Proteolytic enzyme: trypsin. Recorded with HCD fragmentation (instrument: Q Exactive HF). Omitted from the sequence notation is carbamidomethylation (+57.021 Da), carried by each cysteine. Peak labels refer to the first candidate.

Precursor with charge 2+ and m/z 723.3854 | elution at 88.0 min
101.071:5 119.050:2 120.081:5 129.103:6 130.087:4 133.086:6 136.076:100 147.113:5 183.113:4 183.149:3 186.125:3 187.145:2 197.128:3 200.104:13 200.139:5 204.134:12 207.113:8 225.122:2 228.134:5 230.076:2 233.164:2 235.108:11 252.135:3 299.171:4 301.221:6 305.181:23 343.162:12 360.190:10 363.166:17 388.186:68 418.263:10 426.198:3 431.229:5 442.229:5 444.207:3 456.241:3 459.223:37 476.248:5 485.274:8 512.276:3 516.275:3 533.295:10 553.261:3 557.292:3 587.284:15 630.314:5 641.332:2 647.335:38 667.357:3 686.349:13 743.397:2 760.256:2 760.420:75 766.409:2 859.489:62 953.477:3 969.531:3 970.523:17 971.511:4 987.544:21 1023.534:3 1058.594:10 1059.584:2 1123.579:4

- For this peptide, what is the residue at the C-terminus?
  Lysine [K].

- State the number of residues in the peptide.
  Its length is 13 residues.

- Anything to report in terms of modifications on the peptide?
  Yes, specifically cyclisation to pyroglutamate on the N-terminus.

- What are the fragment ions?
  147.113: y1 +K
204.134: y2 +G
305.181: y3 +T
418.263: y4 +L
533.295: y5 +D
647.335: y6 +N
760.420: y7 +I
859.489: y8 +V
987.544: y9 +Q
1058.594: y10 +A
225.122: b2 +(pyro)-QI
388.186: b3 +Y
459.223: b4 +A
587.284: b5 +Q
686.349: b6 +V
129.103: y1-H2O
130.087: y1-NH3
186.125: y2-H2O
630.314: y6-NH3
743.397: y7-NH3
969.531: y9-H2O
970.523: y9-NH3
485.274: y9-H2O^2
207.113: b2-H2O
1123.579: b10-H2O
197.128: a2
360.190: a3
431.229: a4
200.104: int(AQ)
200.139: int(QV-CO)
228.134: int(QV)
230.076: int(ND)
235.108: int(YA)
299.171: int(AQV)
343.162: int(IND)
363.166: int(YAQ)
442.229: int(VIND)
444.207: int(NDLT)
476.248: int(IYAQ)
101.071: immonium Q
136.076: immonium Y

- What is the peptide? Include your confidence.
  (pyro)-QIYAQVINDLTGK, very high, 99%

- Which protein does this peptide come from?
  Large ribosomal subunit protein uL18 (rplR, D8E045), residues 37 to 49.